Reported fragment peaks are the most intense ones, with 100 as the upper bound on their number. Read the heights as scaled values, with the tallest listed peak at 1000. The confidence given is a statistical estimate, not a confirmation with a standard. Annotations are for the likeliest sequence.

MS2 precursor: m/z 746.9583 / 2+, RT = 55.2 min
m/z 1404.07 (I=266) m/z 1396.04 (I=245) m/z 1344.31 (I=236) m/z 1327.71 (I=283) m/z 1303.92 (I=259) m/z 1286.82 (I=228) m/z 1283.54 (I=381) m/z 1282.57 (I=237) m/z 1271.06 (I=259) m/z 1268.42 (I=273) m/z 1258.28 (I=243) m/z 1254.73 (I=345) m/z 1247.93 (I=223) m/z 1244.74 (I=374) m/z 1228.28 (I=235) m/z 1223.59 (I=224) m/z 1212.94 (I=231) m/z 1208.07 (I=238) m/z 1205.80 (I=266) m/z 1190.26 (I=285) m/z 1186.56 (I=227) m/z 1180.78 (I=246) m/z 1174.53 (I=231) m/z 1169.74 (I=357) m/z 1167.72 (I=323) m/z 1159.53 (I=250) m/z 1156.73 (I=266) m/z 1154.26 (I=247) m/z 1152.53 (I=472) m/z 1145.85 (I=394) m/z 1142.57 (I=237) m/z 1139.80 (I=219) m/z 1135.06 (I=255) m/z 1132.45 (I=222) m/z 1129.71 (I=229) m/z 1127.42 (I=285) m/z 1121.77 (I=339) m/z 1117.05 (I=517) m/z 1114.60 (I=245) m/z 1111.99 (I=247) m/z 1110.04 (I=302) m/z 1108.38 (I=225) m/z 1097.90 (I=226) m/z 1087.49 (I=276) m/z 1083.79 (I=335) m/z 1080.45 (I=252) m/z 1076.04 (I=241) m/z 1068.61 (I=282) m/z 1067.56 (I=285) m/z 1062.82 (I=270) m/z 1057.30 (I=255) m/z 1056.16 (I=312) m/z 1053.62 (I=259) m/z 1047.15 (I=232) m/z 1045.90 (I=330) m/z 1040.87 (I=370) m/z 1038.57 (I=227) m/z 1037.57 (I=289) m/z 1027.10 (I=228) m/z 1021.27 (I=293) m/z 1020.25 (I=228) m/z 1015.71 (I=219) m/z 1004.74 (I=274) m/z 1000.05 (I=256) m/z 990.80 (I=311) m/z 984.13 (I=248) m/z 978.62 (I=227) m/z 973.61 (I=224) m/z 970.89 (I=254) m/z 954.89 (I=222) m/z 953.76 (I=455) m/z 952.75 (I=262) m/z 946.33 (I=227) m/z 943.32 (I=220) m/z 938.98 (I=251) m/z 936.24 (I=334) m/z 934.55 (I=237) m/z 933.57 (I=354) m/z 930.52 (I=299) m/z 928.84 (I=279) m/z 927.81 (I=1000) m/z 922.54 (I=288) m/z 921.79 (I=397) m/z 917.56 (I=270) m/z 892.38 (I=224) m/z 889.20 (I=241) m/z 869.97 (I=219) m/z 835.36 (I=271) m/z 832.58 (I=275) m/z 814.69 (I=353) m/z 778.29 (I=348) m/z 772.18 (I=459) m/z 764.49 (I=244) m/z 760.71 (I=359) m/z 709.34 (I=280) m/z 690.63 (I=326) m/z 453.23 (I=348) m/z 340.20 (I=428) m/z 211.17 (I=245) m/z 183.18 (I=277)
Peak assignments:
mz,ion
814.69,y7
927.81,y8
1040.87,y9
1169.74,y10
690.63,y12^2
211.17,b2
453.23,b4
183.18,a2
928.84,y8 13C
Possible identities:
  IPLEILNVLNNIK, 0.90
Mods: none | Chemical formula: C69H121N17O19 | Calculated mass: 1491.9025 Da | Precursor mass error: -0.3 ppm | Intensity explained: 12% | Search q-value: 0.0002 | From protein: Lon protease (lon, P57549) | Protein positions: 148-160 | Observed mass: 1491.902 Da

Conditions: The sample was sourced from Buchnera aphidicola str. APS (Acyrthosiphon pisum). Buchnera cells isolated from pea aphids, lysed (lysozyme, EDTA, Triton, DNase), pH 10, 5000g spins, 30,000g pellet in TET buffer; SDS-PAGE bands excised; C18 nanoLC-MS/MS on Orbitrap Fusion, HCD; SEQUEST/Proteome Discoverer. Sample details: strain: APS (symbiont of Acyrthosiphon pisum); material: Buchnera cells isolated from pea aphids; host: Acyrthosiphon pisum line LSR1, 4th instar. Cleavage enzyme: trypsin. Mass spectrometer used: Orbitrap Fusion. Expect fragment mass errors of up to 0.5 m/z.